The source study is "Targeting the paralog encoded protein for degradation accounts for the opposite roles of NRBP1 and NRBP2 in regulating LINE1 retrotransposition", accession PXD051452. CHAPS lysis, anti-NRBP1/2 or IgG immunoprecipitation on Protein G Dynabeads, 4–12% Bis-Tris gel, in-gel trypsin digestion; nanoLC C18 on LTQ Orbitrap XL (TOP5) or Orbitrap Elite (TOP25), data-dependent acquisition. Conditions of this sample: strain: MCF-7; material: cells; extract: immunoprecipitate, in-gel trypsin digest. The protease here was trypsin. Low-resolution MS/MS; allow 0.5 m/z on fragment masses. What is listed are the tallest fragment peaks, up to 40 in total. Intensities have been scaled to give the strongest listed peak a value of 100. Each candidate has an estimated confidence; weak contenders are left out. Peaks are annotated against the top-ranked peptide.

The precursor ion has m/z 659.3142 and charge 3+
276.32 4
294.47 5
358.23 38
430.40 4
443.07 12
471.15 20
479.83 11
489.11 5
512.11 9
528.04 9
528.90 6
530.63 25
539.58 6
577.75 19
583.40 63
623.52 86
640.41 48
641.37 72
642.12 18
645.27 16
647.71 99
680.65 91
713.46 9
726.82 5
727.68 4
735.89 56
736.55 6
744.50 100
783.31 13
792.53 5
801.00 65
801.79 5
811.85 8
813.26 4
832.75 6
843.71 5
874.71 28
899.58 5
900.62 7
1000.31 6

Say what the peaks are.
276.32	y2
479.83	y8^2+
530.63	y9^2+
623.52	y11^2+
680.65	y12^2+
744.50	y13^2+
801.00	y14^2+
874.71	y15^2+
583.40	y15^3+
489.11	b4
736.55	b13^2+
358.23	b3-H2O
713.46	b6-H2O

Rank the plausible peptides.
EVM[Oxidation]LQNGETPKDLNDEK
Chance of being right: 99%
Other possibilities: n/a